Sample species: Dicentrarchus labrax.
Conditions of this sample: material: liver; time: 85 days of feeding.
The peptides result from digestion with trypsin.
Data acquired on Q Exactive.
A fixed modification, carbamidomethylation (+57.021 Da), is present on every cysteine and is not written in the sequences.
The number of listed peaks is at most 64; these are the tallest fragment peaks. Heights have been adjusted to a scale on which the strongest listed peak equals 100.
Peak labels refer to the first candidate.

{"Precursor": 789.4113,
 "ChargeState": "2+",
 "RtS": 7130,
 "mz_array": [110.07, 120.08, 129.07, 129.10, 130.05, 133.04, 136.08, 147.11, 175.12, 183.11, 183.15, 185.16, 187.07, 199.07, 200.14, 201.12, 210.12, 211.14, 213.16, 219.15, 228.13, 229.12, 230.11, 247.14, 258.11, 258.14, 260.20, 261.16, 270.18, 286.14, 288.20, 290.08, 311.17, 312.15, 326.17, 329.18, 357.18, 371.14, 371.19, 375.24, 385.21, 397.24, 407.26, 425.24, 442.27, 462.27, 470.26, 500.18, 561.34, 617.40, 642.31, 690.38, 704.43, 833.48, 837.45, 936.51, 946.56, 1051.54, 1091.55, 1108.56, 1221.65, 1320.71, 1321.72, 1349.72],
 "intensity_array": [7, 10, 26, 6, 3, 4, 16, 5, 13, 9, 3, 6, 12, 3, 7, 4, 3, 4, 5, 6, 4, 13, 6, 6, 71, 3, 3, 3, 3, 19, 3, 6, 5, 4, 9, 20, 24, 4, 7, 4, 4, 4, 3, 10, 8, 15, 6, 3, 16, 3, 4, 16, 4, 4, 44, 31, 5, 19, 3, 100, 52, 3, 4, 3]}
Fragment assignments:
y1 +R	175.12
y2 +I	288.20
y3 +S	375.24
y4 +S	462.27
y5 +V	561.34
y6 +E	690.38
y7 +F	837.45
y8 +V	936.51
y9 +D	1051.54
y10 +G	1108.56
y11 +L	1221.65
y12 +V	1320.71
b2 +AG	129.07
b3 +E	258.11
b4 +V	357.18
b5 +L	470.26
b7 +GD	642.31
a3	230.11
a4	329.18
a5	442.27
SI-H2O internal	183.11
VL-CO internal	185.16
GE internal	187.07
SI internal	201.12
VL internal	213.16
VF-CO internal	219.15
EV internal	229.12
VF internal	247.14
VLG internal	270.18
GEV internal	286.14
VLGD internal	385.21
imm. F	120.08
y12 iso1	1321.72
Possible peptides:
1. AGEVLGDVFEVSSIR: 99%
Mods: none
Chemical formula: C69H112N18O24
Calculated mass: 1576.8097 Da
Matched intensity: 79%
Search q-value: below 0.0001
Protein match: Zgc:152830 (zgc:152830, A0A8C4IL49)
Residues: 412-426
Organism: Dicentrarchus labrax
Residues the ladder does not order: A1-G2